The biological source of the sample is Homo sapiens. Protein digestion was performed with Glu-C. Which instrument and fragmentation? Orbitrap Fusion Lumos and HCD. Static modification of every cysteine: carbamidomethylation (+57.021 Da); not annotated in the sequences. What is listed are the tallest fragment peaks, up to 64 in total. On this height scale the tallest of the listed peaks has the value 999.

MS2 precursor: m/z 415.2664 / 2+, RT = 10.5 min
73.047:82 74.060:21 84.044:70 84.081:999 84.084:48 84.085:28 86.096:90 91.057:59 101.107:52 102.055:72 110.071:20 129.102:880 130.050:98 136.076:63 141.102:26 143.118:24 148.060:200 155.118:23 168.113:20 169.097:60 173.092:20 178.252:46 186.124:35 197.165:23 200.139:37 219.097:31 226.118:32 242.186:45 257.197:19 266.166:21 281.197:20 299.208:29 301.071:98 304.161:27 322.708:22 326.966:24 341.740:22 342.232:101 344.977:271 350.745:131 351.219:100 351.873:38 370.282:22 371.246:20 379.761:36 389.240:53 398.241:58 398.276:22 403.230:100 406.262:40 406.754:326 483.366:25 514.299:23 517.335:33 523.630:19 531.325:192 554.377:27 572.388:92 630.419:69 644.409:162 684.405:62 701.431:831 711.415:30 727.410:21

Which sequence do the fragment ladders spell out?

The precursor appears at m/z 415.2664 with charge 2+; its neutral mass is 828.518 Da.

y series, read from the C-terminus, beginning at water plus a proton (19.018):
y1 148.060: +129.042 = E
y2 304.161: +156.101 = R
y3 403.230: +99.069 = V
y4 531.325: +128.095 = K
y5 644.409: +113.084 = L/I
y6 701.431: +57.022 = G
Remainder from the last y ion to MH+: 128.09 = K

With a proton (1.007) as the starting point, the b ladder from the N-terminus reads:
b2 186.124: +185.117 = a mass that would fit G + K
b3 299.208: +113.084 = L/I

Sequence matched: KGLKVRE (theoretical mass 828.518 Da). The mass differences alone cannot distinguish L from I.

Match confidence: very high, 99%
Assigned peaks: 148.060 (y1); 304.161 (y2); 403.230 (y3); 531.325 (y4); 266.166 (y4++); 644.409 (y5); 322.708 (y5++); 701.431 (y6); 351.219 (y6++); 186.124 (b2); 299.208 (b3); 341.740 (b6++); 130.050 (y1-H2O); 514.299 (y4-NH3); 684.405 (y6-NH3); 168.113 (b2-H2O); 169.097 (b2-NH3); 281.197 (b3-H2O); 101.107 (a1); 406.262 (precursor-H2O++); 406.754 (precursor-NH3++); 398.276 (GLKV internal); 84.044 (Imm-E-H2O); 84.081 (Imm-K-NH3); 86.096 (Imm-L/I); 102.055 (Imm-E)